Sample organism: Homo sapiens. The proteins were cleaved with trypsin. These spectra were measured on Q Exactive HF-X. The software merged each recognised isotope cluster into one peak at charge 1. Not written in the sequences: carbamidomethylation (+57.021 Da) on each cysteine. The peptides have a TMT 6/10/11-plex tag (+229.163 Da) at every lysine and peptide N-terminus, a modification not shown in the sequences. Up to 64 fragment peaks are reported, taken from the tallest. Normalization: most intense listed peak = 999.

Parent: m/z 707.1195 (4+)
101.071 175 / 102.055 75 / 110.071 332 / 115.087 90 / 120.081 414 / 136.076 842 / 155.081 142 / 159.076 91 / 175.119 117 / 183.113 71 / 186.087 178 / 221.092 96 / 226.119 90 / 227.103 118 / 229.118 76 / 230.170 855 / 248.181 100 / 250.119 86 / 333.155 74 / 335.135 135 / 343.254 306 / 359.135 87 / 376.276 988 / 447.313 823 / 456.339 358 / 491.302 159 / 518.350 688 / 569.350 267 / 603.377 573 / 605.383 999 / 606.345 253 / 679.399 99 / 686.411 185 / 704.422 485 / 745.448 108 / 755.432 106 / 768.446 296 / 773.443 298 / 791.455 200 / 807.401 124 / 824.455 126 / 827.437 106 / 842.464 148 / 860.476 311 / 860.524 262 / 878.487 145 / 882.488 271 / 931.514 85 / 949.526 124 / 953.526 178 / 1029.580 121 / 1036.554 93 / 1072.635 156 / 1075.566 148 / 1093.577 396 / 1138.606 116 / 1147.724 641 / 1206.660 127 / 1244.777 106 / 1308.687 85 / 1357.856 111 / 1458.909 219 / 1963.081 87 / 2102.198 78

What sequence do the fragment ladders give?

Precursor m/z = 707.1195, charge = 4+, neutral mass = 2824.449 Da.

Reading from the C-terminal end, the y series starts at water plus a proton (19.018):
y1 376.276: +357.258 = K(+229.16)
y2 447.313: +71.037 = A
y3 518.350: +71.037 = A
y4 605.383: +87.033 = S
y5 768.446: +163.063 = Y
y6 882.488: +114.042 = N
y7 953.526: +71.038 = A
y9 1138.606: +185.080 = a gap, perhaps A + N, or G + Q
Spacing between the final y ion and MH+: 1686.85 = unidentified residues

For the b series, read from the N-terminus and start from a proton (1.007):
b1 343.254: +342.247 = L/I with the terminal +229.16
b2 456.339: +113.085 = L/I
b3 603.377: +147.038 = M(+15.99)
b4 704.422: +101.045 = T
b5 791.455: +87.033 = S
b6 878.487: +87.032 = S
b7 949.526: +71.039 = A
b8 1036.554: +87.028 = S
b9 1093.577: +57.023 = G
b10 1206.660: +113.083 = L/I

Given the precursor mass, the b ion at 1206.660 and the y ion at 1138.606 break bonds that are 481.20 apart: unidentified residues

Reading, N- to C-terminus: LLM[Oxidation]TSSASGL(481.20 Da)(185.080 Da)ANYSAAK (unresolved stretches are given as masses). Read L as L or I.

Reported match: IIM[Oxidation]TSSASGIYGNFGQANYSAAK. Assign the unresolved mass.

The gap of 481.20 is YGNF, calculated 481.196.
The gap of 185.080 is GQ, calculated 185.080.
Calculated mass 2824.447 Da; observed 2824.449 Da.

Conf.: almost certain, 99%
What each peak is: 101.071 [immonium Q]; 120.081 [immonium F]; 136.076 [immonium Y]; 159.076 [internal SA]; 186.087 [internal GQ]; 221.092 [internal YG]; 230.170 [intact tag]; 333.155 [internal FGQ]; 335.135 [internal YGN]; 343.254 [b1]; 376.276 [y1]; 447.313 [y2]; 456.339 [b2]; 518.350 [y3]; 603.377 [b3]; 605.383 [y4]; 686.411 [b4-H2O]; 704.422 [b4]; 768.446 [y5]; 773.443 [b5-H2O]; 791.455 [b5]; 860.476 [b6-H2O]; 878.487 [b6]; 882.488 [y6]; 931.514 [b7-H2O]; 949.526 [b7]; 953.526 [y7]; 1029.580 [b9-CH4SO]; 1036.554 [b8]; 1075.566 [b9-H2O]; 1093.577 [b9]; 1138.606 [y9]; 1206.660 [b10]